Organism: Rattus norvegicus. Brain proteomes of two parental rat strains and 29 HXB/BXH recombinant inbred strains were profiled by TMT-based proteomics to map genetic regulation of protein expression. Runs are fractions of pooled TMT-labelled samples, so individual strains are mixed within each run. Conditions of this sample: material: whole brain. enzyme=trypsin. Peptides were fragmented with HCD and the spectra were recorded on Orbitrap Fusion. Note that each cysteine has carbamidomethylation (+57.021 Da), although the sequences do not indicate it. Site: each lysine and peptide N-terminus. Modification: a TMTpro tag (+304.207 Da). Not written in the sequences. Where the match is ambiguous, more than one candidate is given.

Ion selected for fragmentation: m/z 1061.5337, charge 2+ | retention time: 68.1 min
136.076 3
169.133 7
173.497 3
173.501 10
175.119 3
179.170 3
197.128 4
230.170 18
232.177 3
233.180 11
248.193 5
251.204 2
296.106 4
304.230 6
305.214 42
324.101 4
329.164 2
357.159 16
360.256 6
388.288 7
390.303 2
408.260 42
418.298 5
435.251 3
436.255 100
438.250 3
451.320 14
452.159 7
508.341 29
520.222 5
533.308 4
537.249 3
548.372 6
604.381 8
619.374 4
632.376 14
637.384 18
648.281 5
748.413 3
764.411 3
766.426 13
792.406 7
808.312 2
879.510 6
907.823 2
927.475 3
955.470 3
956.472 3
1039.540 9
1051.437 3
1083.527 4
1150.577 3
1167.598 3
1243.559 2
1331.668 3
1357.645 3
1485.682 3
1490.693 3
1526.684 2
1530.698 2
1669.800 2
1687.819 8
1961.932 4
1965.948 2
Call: MPVCYQCLEEGK, probability 99%
Formula: C79[13C]14H150N18[15N]4O27S3 | Precursor mass error: -1.2 ppm | Share of listed intensity explained: 75% | Bonds covered: 11 of 11 | Source protein: E3 ubiquitin-protein ligase TRIM9 (Trim9, Q91ZY8) | Organism: Rattus norvegicus | Precursor neutral mass: 2121.053 Da | Residues the ladder does not order: none
Assignments: 136.076 imm Y, 169.133 PV-CO internal, 197.128 PV internal, 296.106 CY-CO internal, 305.214 cleaved tag, 324.101 CY internal, 357.159 PVC internal, 408.260 a1, 436.255 b1, 451.320 y1, 452.159 CYQ internal, 508.341 y2, 520.222 PVCY internal, 533.308 b2, 604.381 a3, 619.374 y3-H2O, 632.376 b3, 637.384 y3, 648.281 PVCYQ internal, 748.413 y4-H2O, 764.411 a4, 766.426 y4, 792.406 b4, 808.312 PVCYQC internal, 879.510 y5, 927.475 a5, 955.470 b5, 956.472 b5 M+1, 1039.540 y6, 1083.527 b6, 1150.577 y7-NH3, 1167.598 y7, 1243.559 b7, 1485.682 b9, 1490.693 y9, 1669.800 y11-NH3